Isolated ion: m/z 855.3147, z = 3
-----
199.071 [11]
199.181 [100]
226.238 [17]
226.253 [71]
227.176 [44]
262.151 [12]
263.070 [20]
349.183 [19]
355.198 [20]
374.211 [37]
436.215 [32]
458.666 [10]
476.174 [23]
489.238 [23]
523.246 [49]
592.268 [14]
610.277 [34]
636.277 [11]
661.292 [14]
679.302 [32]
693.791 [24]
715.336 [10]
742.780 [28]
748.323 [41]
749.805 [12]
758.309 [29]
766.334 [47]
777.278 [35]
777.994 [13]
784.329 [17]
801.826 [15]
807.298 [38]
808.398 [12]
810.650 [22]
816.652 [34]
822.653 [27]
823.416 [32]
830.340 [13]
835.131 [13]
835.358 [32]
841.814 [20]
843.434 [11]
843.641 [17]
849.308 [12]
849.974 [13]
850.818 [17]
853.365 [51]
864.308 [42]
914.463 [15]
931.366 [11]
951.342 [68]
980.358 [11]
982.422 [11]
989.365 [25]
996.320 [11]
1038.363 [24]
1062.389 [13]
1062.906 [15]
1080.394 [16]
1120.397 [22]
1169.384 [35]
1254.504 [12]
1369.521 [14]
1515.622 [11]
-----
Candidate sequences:
1. IIM[+15.9949]DPEKS[+79.9663]EDDDESSSS[+79.9663]SSSSR [0.60]
2. IIM[+15.9949]DPEKS[+79.9663]EDDDESSS[+79.9663]SSSSSR [0.25]
3. IIM[+15.9949]DPEKS[+79.9663]EDDDESSSSS[+79.9663]SSSR [0.10]
Precursor neutral mass: 2562.922 Da
Matched peaks (top candidate):
| m/z | ion |
|---|---|
| 262.151 | y2 |
| 349.183 | y3 |
| 436.215 | y4 |
| 523.246 | y5 |
| 777.278 | y7 |
| 864.308 | y8 |
| 951.342 | y9 |
| 476.174 | y9^2 |
| 1080.394 | y10 |
| 1169.384 | y20^2 |
| 227.176 | b2 |
| 374.211 | b3 |
| 489.238 | b4 |
| 715.336 | b6 |
| 843.434 | b7 |
| 1254.504 | b10 |
| 1369.521 | b11 |
| 742.780 | b12^2 |
| 807.298 | b13^2 |
| 850.818 | b14^2 |
| 592.268 | y6-98 |
| 679.302 | y7-98 |
| 766.334 | y8-98 |
| 853.365 | y9-98 |
| 989.365 | y18-98^2 |
| 1120.397 | y20-98^2 |
| 636.277 | b11-98^2 |
| 693.791 | b12-98^2 |
| 1515.622 | b13-98 |
| 758.309 | b13-98^2 |
| 801.826 | b14-98^2 |
| 841.814 | b14-18^2 |
| 199.181 | a2 |
| 822.653 | parent-98^3 |
| 849.308 | parent-18^3 |
| 263.070 | int(M[+15.9949]D) |
| 355.198 | int(PEK) |

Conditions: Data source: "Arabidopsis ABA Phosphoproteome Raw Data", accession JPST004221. The sample under study is from Arabidopsis thaliana. Experimental condition: strain: Col-0; genotype: wild type; material: root; treatment: abscisic acid (ABA); dose: 50 µM; time: 0 min; extract: phosphopeptide enrichment (HAMMOC). The sample was digested using trypsin. Precursors were fragmented using HCD; instrument: Q Exactive.